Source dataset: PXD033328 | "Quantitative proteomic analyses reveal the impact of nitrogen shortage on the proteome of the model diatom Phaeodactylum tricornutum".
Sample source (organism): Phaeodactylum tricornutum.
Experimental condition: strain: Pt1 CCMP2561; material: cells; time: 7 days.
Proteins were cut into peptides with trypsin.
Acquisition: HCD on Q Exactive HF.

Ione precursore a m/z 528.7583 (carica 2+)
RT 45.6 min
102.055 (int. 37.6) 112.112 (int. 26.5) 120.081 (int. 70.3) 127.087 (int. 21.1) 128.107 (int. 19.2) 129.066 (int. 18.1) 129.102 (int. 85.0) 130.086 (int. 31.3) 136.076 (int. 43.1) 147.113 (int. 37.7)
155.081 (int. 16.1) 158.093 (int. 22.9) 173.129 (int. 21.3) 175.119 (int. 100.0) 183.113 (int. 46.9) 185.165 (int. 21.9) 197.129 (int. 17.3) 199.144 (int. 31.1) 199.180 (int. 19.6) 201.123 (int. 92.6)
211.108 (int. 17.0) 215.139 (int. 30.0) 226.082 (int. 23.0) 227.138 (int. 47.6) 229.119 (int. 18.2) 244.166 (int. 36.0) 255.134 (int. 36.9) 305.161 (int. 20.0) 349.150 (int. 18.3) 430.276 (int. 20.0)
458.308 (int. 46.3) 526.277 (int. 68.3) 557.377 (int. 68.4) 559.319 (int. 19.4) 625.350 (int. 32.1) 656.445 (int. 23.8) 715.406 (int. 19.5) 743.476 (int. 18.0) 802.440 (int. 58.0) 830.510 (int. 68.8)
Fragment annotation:
y1 175.12
y4 526.28
y5 625.35
y1-NH3 158.09
y2-NH3 305.16
y4-NH3^2 255.13
b2-H2O 226.08
a1 102.06
imm(F) 120.08
Peptide call: ENSTVGFFR
Probability: 90%
PTMs: none
Molecular formula: C47H69N13O15
Calculated monoisotopic mass: 1055.5036 Da
Mass error: -1.5 ppm
Matched intensity: 28%
Cleavages seen: 3 of 8
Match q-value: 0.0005
Stretches of unproven order: E1-T4, G6-F8